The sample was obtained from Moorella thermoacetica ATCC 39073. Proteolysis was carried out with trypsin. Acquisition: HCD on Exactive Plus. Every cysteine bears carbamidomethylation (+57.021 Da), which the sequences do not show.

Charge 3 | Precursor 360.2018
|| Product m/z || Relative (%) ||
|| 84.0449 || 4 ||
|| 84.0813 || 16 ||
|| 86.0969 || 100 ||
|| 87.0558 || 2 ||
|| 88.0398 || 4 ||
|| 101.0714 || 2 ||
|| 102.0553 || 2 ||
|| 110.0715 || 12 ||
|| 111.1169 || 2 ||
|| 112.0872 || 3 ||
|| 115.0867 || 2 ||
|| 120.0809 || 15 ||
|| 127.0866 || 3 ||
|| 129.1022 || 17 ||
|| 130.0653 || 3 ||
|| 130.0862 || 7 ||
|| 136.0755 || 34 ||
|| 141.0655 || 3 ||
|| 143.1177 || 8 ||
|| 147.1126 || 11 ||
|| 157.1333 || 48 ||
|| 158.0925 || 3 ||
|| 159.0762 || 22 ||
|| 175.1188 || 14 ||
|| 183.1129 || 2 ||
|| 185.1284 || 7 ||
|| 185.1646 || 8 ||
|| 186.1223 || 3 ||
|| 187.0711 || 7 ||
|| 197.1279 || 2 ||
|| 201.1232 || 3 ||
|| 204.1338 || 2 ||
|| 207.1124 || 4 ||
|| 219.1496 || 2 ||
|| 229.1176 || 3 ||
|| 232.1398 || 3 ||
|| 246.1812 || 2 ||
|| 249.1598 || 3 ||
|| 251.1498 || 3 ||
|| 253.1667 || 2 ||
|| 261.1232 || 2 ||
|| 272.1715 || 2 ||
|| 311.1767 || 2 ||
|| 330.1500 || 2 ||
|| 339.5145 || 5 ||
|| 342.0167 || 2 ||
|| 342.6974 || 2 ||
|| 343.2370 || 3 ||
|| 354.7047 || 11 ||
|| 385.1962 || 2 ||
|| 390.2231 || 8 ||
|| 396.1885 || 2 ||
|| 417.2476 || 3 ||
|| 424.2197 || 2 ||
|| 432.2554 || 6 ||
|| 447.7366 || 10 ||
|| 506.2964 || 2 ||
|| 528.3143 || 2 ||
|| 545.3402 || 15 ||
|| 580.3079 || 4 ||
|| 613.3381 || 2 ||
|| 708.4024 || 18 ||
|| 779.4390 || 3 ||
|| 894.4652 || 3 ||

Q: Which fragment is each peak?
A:
y1 +K 147.1126
y3 +RE 432.2554
y4 +L 545.3402
y5 +Y 708.4024
y5(2+) 354.7047
y6 +A 779.4390
y6(2+) 390.2231
y7 +D 894.4652
y7(2+) 447.7366
b2 +AI 185.1284
y1-H2O 129.1022
y1-NH3 130.0862
y4-NH3 528.3143
a2 157.1333
DA-CO internal 159.0762
DA internal 187.0711
ID-CO internal 201.1232
ID internal 229.1176
E-H2O immonium 84.0449
K-NH3 immonium 84.0813
L/I immonium 86.0969
D immonium 88.0398
E immonium 102.0553
R-NH3 immonium 112.0872
Y immonium 136.0755

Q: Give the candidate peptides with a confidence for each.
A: AIDAYLREK, 99%

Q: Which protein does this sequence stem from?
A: Sulfide dehydrogenase (Flavoprotein) subunit SudA (Moth_1517, Q2RIB3), residues 455 to 463 (shared; other genes: 1).

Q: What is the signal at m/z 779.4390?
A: m/z 779.4390 is identified as y6, representing the last 6 residues (AYLREK), charge 1+.